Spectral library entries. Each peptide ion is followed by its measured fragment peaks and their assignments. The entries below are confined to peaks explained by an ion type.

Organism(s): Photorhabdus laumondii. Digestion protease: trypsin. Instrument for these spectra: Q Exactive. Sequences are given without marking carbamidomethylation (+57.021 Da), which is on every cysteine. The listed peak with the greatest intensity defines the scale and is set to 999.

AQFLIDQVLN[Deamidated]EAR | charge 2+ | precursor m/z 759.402
120.081 173 imm F
175.119 271 y1
183.077 243 b2-NH3
199.181 371 internal-LI-CO
200.103 999 b2
227.176 224 internal-LI
228.135 77 internal-QV
233.165 145 internal-FL-CO
246.157 222 y2
261.160 201 internal-FL
347.172 781 b3
375.199 471 y3
432.262 85 a4
460.256 217 b4
490.225 405 y4
603.311 346 y5
702.378 180 y6
813.415 84 y7-NH3
830.437 256 y7
945.464 758 y8
1058.548 627 y9
1171.632 320 y10
1318.701 364 y11
P(correct): 99%

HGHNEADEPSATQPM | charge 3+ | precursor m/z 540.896
150.059 54 y1
157.097 28 internal-PS-CO
167.082 63 internal-PS-H2O
173.092 22 internal-AT
185.092 54 internal-PS
230.113 40 internal-TQ
238.119 56 internal-PSA-H2O
247.111 999 y2
256.129 25 internal-PSA
288.120 43 b5++
314.136 32 b3-H2O
332.147 25 b3
381.152 112 b7++
436.668 27 b8-H2O++
445.673 170 b8++
485.244 31 internal-PSATQ
494.200 102 b9++
528.711 196 b10-H2O++
537.716 90 b10++
564.229 75 b11-H2O++
573.234 32 b11++
575.233 44 b5
614.753 73 b12-H2O++
623.761 27 b12++
646.270 51 b6
761.297 118 b7
862.342 36 a8
872.331 26 b8-H2O
873.319 29 b8-NH3
890.339 341 b8
1056.411 26 b10-H2O
1145.457 27 b11
1228.504 32 b12-H2O
P(correct): 99%

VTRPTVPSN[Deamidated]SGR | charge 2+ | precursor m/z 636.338
112.087 60 imm R-NH3
158.093 34 y1-NH3
175.119 100 y1
201.123 39 b2
215.115 25 y2-NH3
232.141 23 y2
302.148 22 y3-NH3
319.173 999 y3
329.232 31 a3
340.199 25 b3-NH3
357.224 258 b3
416.189 39 y4-H2O
417.173 22 y4-NH3
434.199 73 y4
458.229 49 y9++
527.768 34 y10-NH3++
536.281 30 y10++
601.255 35 y6-NH3
618.282 123 y6
626.400 34 a6
627.333 181 precursor-H2O++
654.393 109 b6
838.483 45 b8
915.454 282 y9
953.505 605 b9
1097.562 31 b11
P(correct): 99%

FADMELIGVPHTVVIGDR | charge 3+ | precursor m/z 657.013
175.119 180 y1
191.118 393 a2
197.129 62 internal-VP
215.139 147 internal-EL-CO
219.081 87 internal-DM-CO
219.113 220 b2
235.119 208 internal-PH
243.134 119 internal-EL
247.075 77 internal-DM
261.090 84 internal-ME
284.197 85 internal-LIG
334.140 411 b3
374.175 80 internal-MEL
376.118 203 internal-DME
448.752 111 y8++
488.273 223 y9-H2O++
489.202 123 internal-DMEL
497.278 519 y9++
559.321 96 y5
575.323 112 y11++
631.865 151 y12++
688.411 82 y13++
752.931 61 y14++
759.437 258 y7
760.429 87 y7 isotope
896.498 84 y8
993.548 999 y9
1149.640 299 y11
1262.722 104 y12
P(correct): 99%